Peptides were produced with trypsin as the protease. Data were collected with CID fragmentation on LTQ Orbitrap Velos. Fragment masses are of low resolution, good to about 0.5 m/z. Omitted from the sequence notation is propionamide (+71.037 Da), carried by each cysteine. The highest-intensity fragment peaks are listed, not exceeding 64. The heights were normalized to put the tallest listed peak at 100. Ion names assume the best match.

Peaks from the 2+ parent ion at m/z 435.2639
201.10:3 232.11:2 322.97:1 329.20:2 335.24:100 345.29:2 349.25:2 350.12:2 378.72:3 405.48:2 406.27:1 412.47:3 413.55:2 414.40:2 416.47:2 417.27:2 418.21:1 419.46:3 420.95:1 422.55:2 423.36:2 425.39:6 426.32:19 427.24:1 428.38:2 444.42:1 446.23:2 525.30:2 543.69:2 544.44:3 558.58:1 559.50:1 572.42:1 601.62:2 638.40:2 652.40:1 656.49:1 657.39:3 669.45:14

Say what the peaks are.
669.45 y6, 335.24 y6^2, 378.72 y7^2, 201.10 b2, 638.40 b6

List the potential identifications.
LSPQVLGR (very strong)

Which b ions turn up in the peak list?
b2 and b6.

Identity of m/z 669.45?
The peak at m/z 669.45 is the ion y6, which here means the last 6 residues (PQVLGR), charge 1+.

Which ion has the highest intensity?
m/z: 335.24 | Ion: y6^2 | Description: the last 6 residues (PQVLGR), charge 2+

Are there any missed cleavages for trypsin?
Zero.